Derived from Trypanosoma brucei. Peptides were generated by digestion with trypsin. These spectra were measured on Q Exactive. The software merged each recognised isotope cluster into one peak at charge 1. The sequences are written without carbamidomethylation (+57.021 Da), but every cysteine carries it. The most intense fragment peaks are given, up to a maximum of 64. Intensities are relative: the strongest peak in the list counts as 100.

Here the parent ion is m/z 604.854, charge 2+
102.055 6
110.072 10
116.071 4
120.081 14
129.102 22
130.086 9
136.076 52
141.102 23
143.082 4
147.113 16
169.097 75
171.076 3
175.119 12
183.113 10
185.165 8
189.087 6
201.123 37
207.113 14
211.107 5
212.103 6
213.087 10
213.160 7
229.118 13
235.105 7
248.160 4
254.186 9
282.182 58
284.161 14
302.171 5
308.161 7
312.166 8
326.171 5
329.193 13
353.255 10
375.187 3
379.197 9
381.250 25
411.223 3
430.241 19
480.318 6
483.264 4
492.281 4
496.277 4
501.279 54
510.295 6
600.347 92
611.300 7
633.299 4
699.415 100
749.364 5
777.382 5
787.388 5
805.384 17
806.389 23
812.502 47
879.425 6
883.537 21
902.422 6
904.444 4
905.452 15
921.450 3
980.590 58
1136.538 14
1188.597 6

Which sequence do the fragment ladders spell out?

The precursor has m/z 604.854 and charge 2+, which gives a neutral mass of 1207.693 Da.

Reading from the C-terminal end, the y series starts at water plus a proton (19.018):
y1 175.119: +156.101 = R
y3 329.193: +154.074 = a gap that may be G + P (this step gives no order)
y4 430.241: +101.048 = T
y5 501.279: +71.038 = A
y6 600.347: +99.068 = V
y7 699.415: +99.068 = V
y8 812.502: +113.087 = L/I
y9 883.537: +71.035 = A
y10 980.590: +97.053 = P
From the last y ion up to MH+: 228.11 = a gap that may be D + L/I, or E + V, or M + P (this step gives no order)

b series | from N-terminus | start H+ (1.007):
b2 229.118: +228.111 = a gap that may be D + L/I, or E + V, or M + P (this step gives no order)
b3 326.171: +97.053 = P
b5 510.295: +184.124 = a gap that may be A + L/I (this step gives no order)

From these steps alone: <gap 228.111>PALVVAT<gap 154.074>R. I and L are not distinguished.

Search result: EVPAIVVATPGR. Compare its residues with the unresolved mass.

EV accounts for the 228.111 gap (calc. 228.111).
PG accounts for the 154.074 gap (calc. 154.074).
Calculated mass 1207.692 Da; observed 1207.693 Da.

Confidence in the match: 99%
Fragment matches: 102.055 [a1]; 141.102 [int(PA-CO)]; 169.097 [int(PA)]; 175.119 [y1]; 185.165 [int(IV-CO)]; 201.123 [a2]; 211.107 [b2-H2O]; 213.160 [int(IV)]; 229.118 [b2]; 282.182 [int(PAI)]; 308.161 [b3-H2O]; 312.166 [y3-NH3]; 326.171 [b3]; 329.193 [y3]; 379.197 [b4-H2O]; 381.250 [int(VPAI)]; 430.241 [y4]; 480.318 [int(PAIVV)]; 483.264 [y5-H2O]; 492.281 [b5-H2O]; 501.279 [y5]; 510.295 [b5]; 600.347 [y6]; 699.415 [y7]; 812.502 [y8]; 883.537 [y9]; 980.590 [y10]